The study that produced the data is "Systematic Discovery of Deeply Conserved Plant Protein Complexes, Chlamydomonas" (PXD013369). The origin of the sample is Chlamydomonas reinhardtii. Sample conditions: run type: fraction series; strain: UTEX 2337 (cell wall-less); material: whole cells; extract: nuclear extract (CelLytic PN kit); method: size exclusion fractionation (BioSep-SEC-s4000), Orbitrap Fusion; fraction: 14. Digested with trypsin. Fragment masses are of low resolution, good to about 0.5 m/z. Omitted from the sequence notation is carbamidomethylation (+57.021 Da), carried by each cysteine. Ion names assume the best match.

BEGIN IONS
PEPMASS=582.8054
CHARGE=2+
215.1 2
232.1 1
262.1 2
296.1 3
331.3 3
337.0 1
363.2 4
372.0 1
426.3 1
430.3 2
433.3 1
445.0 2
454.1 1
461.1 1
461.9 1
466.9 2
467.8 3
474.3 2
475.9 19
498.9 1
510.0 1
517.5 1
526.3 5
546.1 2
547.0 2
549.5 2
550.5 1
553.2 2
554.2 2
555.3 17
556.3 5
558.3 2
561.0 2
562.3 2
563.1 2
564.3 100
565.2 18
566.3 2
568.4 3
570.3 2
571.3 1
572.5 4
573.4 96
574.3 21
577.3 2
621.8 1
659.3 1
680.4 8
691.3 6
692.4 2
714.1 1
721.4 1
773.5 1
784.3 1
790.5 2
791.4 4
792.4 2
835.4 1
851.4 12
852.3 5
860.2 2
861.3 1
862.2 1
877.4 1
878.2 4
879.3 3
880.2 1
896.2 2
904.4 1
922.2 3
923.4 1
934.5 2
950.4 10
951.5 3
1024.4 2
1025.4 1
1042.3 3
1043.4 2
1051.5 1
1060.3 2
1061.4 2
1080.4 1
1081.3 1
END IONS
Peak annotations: y2 +SR at 262.1; y3 +T at 363.2; y6 +NTL at 691.3; y7 +C at 851.4; y8 +V at 950.4; y8 2+ at 475.9; y9 2+ +T at 526.3; b3-H2O at 296.1; parent-H2O 2+ at 573.4; y6 M+1 at 692.4; y7 M+1 at 852.3; y8 M+1 at 951.5
Leading candidate: ITVCNTLTSR (99%)
Chemical formula: C47H85N15O17S; Mass error: -0.5 ppm; Matched intensity: 37%; Source protein: SRCR domain-containing protein (CHLRE_04g219050v5, A0A2K3DU40); Position in protein: 2404-2413; Species: Chlamydomonas reinhardtii; Precursor neutral mass: 1163.596 Da; Order not shown by the fragments: N5-L7, S9-R10